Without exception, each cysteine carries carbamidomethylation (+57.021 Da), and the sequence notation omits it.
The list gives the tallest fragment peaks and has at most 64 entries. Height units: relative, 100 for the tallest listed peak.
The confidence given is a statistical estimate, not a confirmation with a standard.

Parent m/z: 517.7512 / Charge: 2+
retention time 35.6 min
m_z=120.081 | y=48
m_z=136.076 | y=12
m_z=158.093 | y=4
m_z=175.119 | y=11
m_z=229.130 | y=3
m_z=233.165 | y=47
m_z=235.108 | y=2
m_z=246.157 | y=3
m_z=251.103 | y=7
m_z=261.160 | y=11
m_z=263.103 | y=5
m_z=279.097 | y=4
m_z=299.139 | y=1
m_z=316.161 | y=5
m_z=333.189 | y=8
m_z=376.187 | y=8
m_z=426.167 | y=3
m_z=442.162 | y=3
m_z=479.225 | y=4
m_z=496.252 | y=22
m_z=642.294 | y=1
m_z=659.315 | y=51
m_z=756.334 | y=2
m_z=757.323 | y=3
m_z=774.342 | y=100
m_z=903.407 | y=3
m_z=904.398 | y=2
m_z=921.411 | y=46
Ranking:
- IFDYYSAR	0.99
Mods: none | Theoretical neutral mass: 1033.4869 Da | Intensity explained: 99% | From protein: Storkhead-box protein 1 (STOX1, Q6ZVD7) | Position in protein: 854-861 | Species: Homo sapiens | Residues the ladder does not order: none
What each peak is: 175.119 (y(1)+); 246.157 (y(2)+); 333.189 (y(3)+); 496.252 (y(4)+); 659.315 (y(5)+); 774.342 (y(6)+); 921.411 (y(7)+); 261.160 (b(2)+); 376.187 (b(3)+); 158.093 (y(1)-NH3+); 229.130 (y(2)-NH3+); 316.161 (y(3)-NH3+); 479.225 (y(4)-NH3+); 642.294 (y(5)-NH3+); 756.334 (y(6)-H2O+); 757.323 (y(6)-NH3+); 903.407 (y(7)-H2O+); 233.165 (a(2)+); 235.108 (internal-FD-CO); 251.103 (internal-YS); 263.103 (internal-FD); 279.097 (internal-DY); 426.167 (internal-FDY); 442.162 (internal-DYY); 120.081 (immonium F); 136.076 (immonium Y)

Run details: The biological material was derived from Homo sapiens. For digestion, trypsin was used. Fragmentation was done with HCD.